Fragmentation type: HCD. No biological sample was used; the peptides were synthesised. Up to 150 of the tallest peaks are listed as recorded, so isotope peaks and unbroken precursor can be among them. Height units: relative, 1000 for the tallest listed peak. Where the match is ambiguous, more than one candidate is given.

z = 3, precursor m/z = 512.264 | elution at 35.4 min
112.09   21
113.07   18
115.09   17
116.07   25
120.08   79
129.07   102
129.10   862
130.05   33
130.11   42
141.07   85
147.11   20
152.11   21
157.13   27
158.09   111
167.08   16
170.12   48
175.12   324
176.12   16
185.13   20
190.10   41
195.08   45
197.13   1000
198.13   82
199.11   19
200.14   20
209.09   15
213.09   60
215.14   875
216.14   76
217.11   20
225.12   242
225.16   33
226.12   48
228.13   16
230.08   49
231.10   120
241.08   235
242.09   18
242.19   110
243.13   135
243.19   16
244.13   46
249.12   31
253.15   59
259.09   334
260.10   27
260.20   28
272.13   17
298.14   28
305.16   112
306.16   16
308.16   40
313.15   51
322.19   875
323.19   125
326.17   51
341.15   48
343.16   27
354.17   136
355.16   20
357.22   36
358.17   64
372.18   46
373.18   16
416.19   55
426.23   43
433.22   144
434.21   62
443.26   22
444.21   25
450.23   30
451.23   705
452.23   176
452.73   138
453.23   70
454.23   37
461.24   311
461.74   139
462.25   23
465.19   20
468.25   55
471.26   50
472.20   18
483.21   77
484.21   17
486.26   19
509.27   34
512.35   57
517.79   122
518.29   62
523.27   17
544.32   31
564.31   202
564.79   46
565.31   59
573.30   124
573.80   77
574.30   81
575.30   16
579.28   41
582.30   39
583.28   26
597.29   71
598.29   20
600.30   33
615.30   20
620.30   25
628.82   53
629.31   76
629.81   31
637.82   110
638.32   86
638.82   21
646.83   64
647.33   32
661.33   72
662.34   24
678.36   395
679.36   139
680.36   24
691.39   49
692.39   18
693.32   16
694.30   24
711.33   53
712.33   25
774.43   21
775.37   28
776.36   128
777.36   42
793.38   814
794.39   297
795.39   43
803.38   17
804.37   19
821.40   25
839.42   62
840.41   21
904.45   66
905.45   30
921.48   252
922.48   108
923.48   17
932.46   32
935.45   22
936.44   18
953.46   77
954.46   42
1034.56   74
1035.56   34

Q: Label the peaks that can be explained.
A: y(1) +R 175.12, y(2) +F 322.19, y(3) +E 451.23, y(3)^2+ 226.12, y(4) +I 564.31, y(5) +N 678.36, y(6) +D 793.38, y(7) +K 921.48, y(7)^2+ 461.24, y(8) +L 1034.56, y(8)^2+ 517.79, y(10)^2+ +EE 646.83, b(2) +EL 243.13, b(3) +E 372.18, y(1)-NH3 158.09, y(2)-NH3 305.16, y(3)-H2O 433.22, y(3)-H2O^2+ 217.11, y(5)-NH3 661.33, y(6)-H2O 775.37, y(6)-NH3 776.36, y(7)-NH3 904.45, y(8)-NH3^2+ 509.27, y(9)-H2O^2+ 573.30, y(10)-H2O^2+ 637.82, b(2)-H2O 225.12, b(3)-H2O 354.17, b(4)-H2O 483.21, b(7)-H2O 839.42, b(8)-H2O 953.46, a(2) 215.14, internal NI-CO 200.14, internal NI 228.13, internal DN 230.08, internal EE-CO 231.10, internal EE-H2O 241.08, internal LK 242.19, internal KD 244.13, internal EE 259.09, internal DNI 343.16, internal LKD 357.22, internal KDN 358.17, internal LKDN 471.26, internal DNIE 472.20, internal ELKD 486.26, imm. R-NH3 112.09, imm. F 120.08, y(1) iso1 176.12, a(2) iso1 216.14, internal EE-H2O iso1 242.09, internal LK iso1 243.19, internal EE iso1 260.10, y(2)-NH3 iso1 306.16, y(2) iso1 323.19, b(3) iso1 373.18, y(3) iso1 452.23, y(3) iso2 453.23, y(7)^2+ iso1 461.74, y(7)^2+ iso2 462.25, b(4)-H2O iso1 484.21, y(8)^2+ iso1 518.29, y(9)-H2O^2+ iso1 573.80, y(9)-H2O^2+ iso2 574.30, y(10)-H2O^2+ iso1 638.32, y(10)-H2O^2+ iso2 638.82, y(10)^2+ iso1 647.33, y(5)-NH3 iso1 662.34, y(5) iso1 679.36, y(5) iso2 680.36, y(6)-NH3 iso1 777.36, y(6) iso1 794.39, y(6) iso2 795.39, y(7)-NH3 iso1 905.45, y(7) iso1 922.48, y(7) iso2 923.48, b(8)-H2O iso1 954.46, y(8) iso1 1035.56

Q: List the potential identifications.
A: ELEELKDNIEFR (prob. 99%)

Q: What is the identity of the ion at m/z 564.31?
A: The peak at m/z 564.31 is assigned to y(4), which represents the last 4 residues (IEFR), charge 1+.

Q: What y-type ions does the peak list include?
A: y1, y2, y3, y4, y5, y6, y7, y8 and y10.

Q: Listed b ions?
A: b2 and b3.